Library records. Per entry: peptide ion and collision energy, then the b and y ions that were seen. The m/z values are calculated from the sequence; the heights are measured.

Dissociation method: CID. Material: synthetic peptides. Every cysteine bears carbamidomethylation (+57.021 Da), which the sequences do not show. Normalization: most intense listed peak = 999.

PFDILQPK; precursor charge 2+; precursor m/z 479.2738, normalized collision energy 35
  147.11   6 y1
  243.16   1 y4^2+
  244.17   210 y2
  245.13   224 b2
  299.70   1 y5^2+
  357.21   1 y6^2+
  360.16   210 b3
  372.22   80 y3
  430.75   5 y7^2+
  473.24   64 b4
  485.31   99 y4
  586.32   79 b5
  598.39   163 y5
  713.42   999 y6
  714.38   377 b6
  811.43   5 b7
  860.49   245 y7

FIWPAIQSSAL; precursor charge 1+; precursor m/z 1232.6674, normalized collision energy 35
  447.24   11 b3
  505.26   51 y5
  544.29   4 b4
  615.33   41 b5
  618.35   107 y6
  689.38   12 y7
  728.41   211 b6
  786.44   999 y8
  856.47   215 b7
  943.50   107 b8
  972.51   817 y9
  1030.54   208 b9
  1085.60   9 y10
  1101.57   655 b10

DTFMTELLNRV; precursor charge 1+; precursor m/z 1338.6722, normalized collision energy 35
  388.23   2 y3
  495.19   4 b4
  501.31   8 y4
  596.24   6 b5
  614.40   110 y5
  725.28   21 b6
  743.44   13 y6
  838.37   36 b7
  844.49   14 y7
  951.45   20 b8
  975.53   22 y8
  1065.49   6 b9
  1122.60   43 y9
  1221.59   144 b10
  1223.65   999 y10

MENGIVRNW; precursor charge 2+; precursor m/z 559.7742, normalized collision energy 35
  205.10   222 y1
  261.09   305 b2
  319.14   137 y2
  344.20   6 y5^2+
  375.13   132 b3
  432.15   112 b4
  457.73   213 b8^2+
  475.24   731 y3
  494.25   54 y8^2+
  545.24   302 b5
  574.31   999 y4
  644.31   163 b6
  687.39   168 y5
  744.42   280 y6
  800.41   323 b7
  858.46   692 y7
  914.45   257 b8
  987.50   61 y8